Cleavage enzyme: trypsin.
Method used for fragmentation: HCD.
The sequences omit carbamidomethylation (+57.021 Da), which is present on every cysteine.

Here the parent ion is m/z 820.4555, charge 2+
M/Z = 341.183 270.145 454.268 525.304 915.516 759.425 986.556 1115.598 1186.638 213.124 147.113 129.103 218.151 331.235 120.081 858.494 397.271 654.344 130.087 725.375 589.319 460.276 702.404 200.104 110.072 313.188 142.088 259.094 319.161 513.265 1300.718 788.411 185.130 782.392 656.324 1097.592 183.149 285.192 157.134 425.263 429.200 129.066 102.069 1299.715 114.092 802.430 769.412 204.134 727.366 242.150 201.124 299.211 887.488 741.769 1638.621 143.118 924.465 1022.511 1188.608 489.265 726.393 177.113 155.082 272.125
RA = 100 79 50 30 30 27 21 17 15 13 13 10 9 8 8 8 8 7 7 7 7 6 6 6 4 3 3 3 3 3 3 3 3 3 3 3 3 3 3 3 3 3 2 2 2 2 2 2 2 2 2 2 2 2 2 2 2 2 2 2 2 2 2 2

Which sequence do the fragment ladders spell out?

Neutral precursor mass: 1638.896 Da, from m/z 820.4555 at charge 2+.

y-ion series, C-terminus onward, starting at 19.018 (water plus a proton):
y1 147.113: +128.095 = K
y2 218.151: +71.038 = A
y3 331.235: +113.084 = L/I
y4 460.276: +129.041 = E
y5 589.319: +129.043 = E
y6 702.404: +113.085 = L/I
y7 759.425: +57.021 = G
y8 858.494: +99.069 = V
y9 915.516: +57.022 = G
y10 986.556: +71.040 = A
y11 1115.598: +129.042 = E
y12 1186.638: +71.040 = A
y13 1299.715: +113.077 = L/I
Gap from the last y ion to MH+: 340.19 = a gap that this step does not resolve

b-ion series, N-terminus onward, starting at 1.007 (a proton):
b1 142.088: +141.081 = V with the terminal +42.01
b2 213.124: +71.036 = A
b3 270.145: +57.021 = G
b4 341.183: +71.038 = A
b5 454.268: +113.085 = L/I
b6 525.304: +71.036 = A
b7 654.344: +129.040 = E
b8 725.375: +71.031 = A

Record: peptide (ac)-VAGALAEAGVGLEEIAK, matched; mass 1638.883 Da, calculated. The mass differences alone cannot distinguish L from I.

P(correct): 99%
Matched peaks: a1 at 114.092, int AG at 129.066, y1-H2O at 129.103, y1-NH3 at 130.087, b1 at 142.088, y1 at 147.113, a2 at 185.130, int AGA at 200.104, y2-NH3 at 201.124, b2 at 213.124, y2 at 218.151, a3 at 242.150, int EE at 259.094, b3 at 270.145, int AEA at 272.125, a4 at 313.188, y3 at 331.235, b4 at 341.183, int GLEE at 429.200, b5 at 454.268, y4 at 460.276, b6 at 525.304, y5 at 589.319, b7 at 654.344, y6 at 702.404, b8 at 725.375, y7 at 759.425, y8 at 858.494, y9 at 915.516, y10 at 986.556, y11-H2O at 1097.592, y11 at 1115.598, y12 at 1186.638, y13 at 1299.715, y13 iso1 at 1300.718